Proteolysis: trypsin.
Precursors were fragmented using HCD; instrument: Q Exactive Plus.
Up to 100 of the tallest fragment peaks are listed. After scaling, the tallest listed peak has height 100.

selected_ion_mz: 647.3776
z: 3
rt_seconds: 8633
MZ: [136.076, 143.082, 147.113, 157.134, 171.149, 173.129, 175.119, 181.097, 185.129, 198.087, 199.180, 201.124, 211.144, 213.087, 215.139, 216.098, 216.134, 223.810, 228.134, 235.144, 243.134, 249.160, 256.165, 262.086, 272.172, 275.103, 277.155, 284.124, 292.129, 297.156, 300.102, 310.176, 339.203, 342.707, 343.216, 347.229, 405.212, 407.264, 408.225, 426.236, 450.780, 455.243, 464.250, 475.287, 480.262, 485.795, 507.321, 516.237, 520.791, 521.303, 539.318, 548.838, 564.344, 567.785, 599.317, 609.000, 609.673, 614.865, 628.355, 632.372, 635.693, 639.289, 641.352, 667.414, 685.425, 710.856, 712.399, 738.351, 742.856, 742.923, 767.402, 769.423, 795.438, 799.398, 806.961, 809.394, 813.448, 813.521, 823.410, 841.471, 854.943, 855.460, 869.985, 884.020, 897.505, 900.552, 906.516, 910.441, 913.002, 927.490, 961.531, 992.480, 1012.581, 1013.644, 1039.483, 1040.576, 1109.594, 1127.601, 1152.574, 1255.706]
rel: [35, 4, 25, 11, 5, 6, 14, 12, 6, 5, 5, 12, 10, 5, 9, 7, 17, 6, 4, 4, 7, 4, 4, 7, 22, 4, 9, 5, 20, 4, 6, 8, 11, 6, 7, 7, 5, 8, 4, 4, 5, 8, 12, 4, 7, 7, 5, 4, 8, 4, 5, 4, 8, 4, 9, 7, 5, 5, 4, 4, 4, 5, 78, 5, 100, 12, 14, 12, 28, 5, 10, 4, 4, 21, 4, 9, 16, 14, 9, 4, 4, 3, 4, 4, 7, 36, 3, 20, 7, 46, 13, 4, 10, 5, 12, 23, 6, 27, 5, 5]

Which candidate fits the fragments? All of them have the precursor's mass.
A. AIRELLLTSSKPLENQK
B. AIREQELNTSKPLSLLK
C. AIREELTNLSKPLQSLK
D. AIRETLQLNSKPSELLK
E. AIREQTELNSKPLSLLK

C; AIREELTNLSKPLQSLK. b and y ions with a match: 3 for A, 3 for B, 25 for C, 4 for D and 3 for E.

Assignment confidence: 99%
What each peak is: 147.113 [y1], 157.134 [a2], 173.129 [int LS-CO], 185.129 [b2], 198.087 [int TN-H2O], 201.124 [int LS], 211.144 [int PL], 215.139 [int LT], 216.098 [int TN], 216.134 [int SK], 228.134 [int NL], 243.134 [int EL], 339.203 [int PLQ], 343.216 [y6²⁺], 347.229 [y3], 407.264 [y7²⁺], 426.236 [int PLQS], 450.780 [y8²⁺], 455.243 [b8-H2O²⁺], 464.250 [b8²⁺], 475.287 [y4], 507.321 [y9²⁺], 520.791 [b9²⁺], 539.318 [int PLQSL], 564.344 [y10²⁺], 599.317 [b5], 614.865 [y11²⁺], 628.355 [b11²⁺], 667.414 [y6-H2O], 685.425 [y6], 712.399 [b6], 795.438 [b7-H2O], 813.448 [b7], 813.521 [y7], 869.985 [y15-NH3²⁺], 897.505 [b16²⁺], 900.552 [y8], 927.490 [b8], 1012.581 [a9], 1013.644 [y9], 1040.576 [b9], 1109.594 [b10-H2O], 1127.601 [b10], 1255.706 [b11]